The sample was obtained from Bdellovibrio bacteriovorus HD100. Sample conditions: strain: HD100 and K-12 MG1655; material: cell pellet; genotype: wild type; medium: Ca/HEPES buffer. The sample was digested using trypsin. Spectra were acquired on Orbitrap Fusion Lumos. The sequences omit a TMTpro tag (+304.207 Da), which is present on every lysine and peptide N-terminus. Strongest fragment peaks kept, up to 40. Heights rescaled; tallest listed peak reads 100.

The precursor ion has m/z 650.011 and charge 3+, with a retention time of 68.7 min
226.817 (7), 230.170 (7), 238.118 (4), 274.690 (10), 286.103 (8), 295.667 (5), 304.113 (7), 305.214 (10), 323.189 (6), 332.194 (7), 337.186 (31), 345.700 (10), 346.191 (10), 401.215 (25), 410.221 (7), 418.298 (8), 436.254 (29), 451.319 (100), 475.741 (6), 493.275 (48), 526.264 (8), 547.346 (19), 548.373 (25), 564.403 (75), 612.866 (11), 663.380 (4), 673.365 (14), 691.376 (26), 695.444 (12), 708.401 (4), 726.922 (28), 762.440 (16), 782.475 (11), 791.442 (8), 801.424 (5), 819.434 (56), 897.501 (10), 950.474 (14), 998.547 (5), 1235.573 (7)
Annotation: y1 = 451.319, y2 = 564.403, y3 = 695.444, y4 = 782.475, y5 = 897.501, y6 = 998.547, b1 = 436.254, b2 = 493.275, b4 = 691.376, b5 = 819.434, b6 = 950.474, b4-H2O = 673.365, b5-H2O = 801.424, b9-H2O = 1235.573, a4 = 663.380, a5 = 791.442, int TDS-H2O = 286.103, int TDS = 304.113, tag ion = 305.214
Candidate: MGPTQMTDSMIK
Confidence: 0.99
Matched intensity: 64% | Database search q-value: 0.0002 | Measured neutral mass: 1947.011 Da